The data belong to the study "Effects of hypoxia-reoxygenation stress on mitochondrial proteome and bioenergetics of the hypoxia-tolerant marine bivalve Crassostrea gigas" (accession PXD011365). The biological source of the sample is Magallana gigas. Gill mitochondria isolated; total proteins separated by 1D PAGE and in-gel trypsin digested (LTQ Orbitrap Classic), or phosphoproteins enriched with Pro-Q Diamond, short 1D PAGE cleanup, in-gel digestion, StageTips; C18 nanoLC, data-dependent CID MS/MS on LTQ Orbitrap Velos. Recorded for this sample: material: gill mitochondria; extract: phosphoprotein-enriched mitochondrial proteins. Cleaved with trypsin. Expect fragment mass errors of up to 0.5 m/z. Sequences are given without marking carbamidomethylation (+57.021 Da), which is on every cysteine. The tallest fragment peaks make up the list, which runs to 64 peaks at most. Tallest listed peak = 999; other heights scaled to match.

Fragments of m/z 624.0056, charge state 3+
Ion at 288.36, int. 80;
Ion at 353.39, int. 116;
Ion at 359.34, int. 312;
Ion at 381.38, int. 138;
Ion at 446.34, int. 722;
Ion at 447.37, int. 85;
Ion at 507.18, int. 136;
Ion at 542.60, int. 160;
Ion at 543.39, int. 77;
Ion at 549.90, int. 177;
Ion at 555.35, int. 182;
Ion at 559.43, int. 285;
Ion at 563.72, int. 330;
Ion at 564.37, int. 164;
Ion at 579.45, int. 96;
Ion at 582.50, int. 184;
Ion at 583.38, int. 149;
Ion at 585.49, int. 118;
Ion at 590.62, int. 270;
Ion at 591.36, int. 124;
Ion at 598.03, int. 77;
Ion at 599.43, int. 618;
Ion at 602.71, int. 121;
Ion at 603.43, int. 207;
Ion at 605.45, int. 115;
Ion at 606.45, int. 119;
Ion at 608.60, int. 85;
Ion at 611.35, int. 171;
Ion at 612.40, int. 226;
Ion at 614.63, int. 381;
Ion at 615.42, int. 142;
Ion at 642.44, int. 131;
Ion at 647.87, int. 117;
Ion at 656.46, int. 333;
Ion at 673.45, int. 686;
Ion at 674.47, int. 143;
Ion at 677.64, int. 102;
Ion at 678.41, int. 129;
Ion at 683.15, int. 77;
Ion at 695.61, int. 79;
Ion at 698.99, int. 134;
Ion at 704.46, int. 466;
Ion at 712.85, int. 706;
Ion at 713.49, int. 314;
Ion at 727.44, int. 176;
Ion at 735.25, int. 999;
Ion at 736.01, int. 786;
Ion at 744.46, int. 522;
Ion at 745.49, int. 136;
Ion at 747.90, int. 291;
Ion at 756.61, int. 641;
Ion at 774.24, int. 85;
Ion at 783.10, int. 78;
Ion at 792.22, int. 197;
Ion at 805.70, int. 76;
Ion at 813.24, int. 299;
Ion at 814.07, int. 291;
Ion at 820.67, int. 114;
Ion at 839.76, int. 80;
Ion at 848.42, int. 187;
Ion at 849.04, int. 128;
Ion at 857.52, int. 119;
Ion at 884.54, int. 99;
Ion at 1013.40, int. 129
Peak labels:
mz,ion
446.34,y4
712.85,b13^2+
673.45,y6
756.61,b14^2+
599.43,b11^2+ or b5
744.46,y7
656.46,b12^2+
563.72,b10^2+
359.34,y3
559.43,y5
792.22,b15^2+
848.42,b16^2+
727.44,y7-NH3
674.47,y6 isotope
745.49,y7 isotope
857.52,y8
884.54,b8
447.37,y4 isotope
288.36,y2
783.10,b15-H2O^2+
805.70,y15-H2O^2+
Candidate: NKIENLGDELANLSALR, probability 99%
PTMs: none
Molecular formula: C79H136N24O28
Backbone bonds with an ion: 9 of 16
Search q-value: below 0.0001
Neutral mass: 1868.995 Da